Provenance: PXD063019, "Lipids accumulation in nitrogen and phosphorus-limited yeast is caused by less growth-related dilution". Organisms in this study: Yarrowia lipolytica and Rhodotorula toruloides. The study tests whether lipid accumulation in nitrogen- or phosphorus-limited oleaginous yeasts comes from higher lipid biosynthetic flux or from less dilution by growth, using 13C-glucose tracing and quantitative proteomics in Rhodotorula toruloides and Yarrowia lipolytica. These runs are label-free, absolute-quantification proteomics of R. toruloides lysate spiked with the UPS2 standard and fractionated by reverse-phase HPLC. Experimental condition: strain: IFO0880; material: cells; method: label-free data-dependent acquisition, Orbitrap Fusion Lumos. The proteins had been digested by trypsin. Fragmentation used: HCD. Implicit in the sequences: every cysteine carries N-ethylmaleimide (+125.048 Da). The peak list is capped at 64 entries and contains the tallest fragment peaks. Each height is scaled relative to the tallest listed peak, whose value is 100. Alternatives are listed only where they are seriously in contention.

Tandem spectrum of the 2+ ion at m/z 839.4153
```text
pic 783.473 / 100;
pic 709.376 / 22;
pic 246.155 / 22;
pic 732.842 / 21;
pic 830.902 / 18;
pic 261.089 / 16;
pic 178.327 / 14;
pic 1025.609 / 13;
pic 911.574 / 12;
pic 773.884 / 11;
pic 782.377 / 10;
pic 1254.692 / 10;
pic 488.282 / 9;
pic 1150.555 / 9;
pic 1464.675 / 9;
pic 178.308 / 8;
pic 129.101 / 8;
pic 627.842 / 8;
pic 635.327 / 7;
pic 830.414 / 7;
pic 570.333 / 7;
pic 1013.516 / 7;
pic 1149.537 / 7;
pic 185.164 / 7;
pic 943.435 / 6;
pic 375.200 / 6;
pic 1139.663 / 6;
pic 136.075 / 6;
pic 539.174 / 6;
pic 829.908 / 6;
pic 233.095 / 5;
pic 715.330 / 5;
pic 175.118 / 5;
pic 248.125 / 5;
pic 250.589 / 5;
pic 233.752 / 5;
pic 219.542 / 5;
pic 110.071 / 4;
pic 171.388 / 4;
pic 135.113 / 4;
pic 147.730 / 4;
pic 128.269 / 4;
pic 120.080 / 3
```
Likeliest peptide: MEYDNNKPVVLEAR
Match probability: 99%
Other contenders: none found
Mods: none
Molecular formula: C72H116N20O24S
Theoretical neutral mass: 1676.8192 Da
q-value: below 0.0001
Cleavage: one end was not made by the enzyme
Peak annotations:
```text
pic 783.473 / 100 y7;
pic 709.376 / 22 y12++;
pic 246.155 / 22 y2;
pic 732.842 / 21 unassigned;
pic 830.902 / 18 prec-NH3++;
pic 261.089 / 16 b2;
pic 178.327 / 14 unassigned;
pic 1025.609 / 13 y9;
pic 911.574 / 12 y8;
pic 773.884 / 11 y13++;
pic 782.377 / 10 unassigned;
pic 1254.692 / 10 y11;
pic 488.282 / 9 y4;
pic 1150.555 / 9 unassigned;
pic 1464.675 / 9 unassigned;
pic 178.308 / 8 unassigned;
pic 129.101 / 8 unassigned;
pic 627.842 / 8 y11++;
pic 635.327 / 7 unassigned;
pic 830.414 / 7 prec-H2O++;
pic 570.333 / 7 y10++;
pic 1013.516 / 7 unassigned;
pic 1149.537 / 7 unassigned;
pic 185.164 / 7 unassigned;
pic 943.435 / 6 unassigned;
pic 375.200 / 6 y3;
pic 1139.663 / 6 y10;
pic 136.075 / 6 immonium Y;
pic 539.174 / 6 b4;
pic 829.908 / 6 unassigned;
pic 233.095 / 5 a2;
pic 715.330 / 5 unassigned;
pic 175.118 / 5 y1;
pic 248.125 / 5 unassigned;
pic 250.589 / 5 unassigned;
pic 233.752 / 5 unassigned;
pic 219.542 / 5 unassigned;
pic 110.071 / 4 unassigned;
pic 171.388 / 4 unassigned;
pic 135.113 / 4 unassigned;
pic 147.730 / 4 unassigned;
pic 128.269 / 4 unassigned;
pic 120.080 / 3 unassigned
```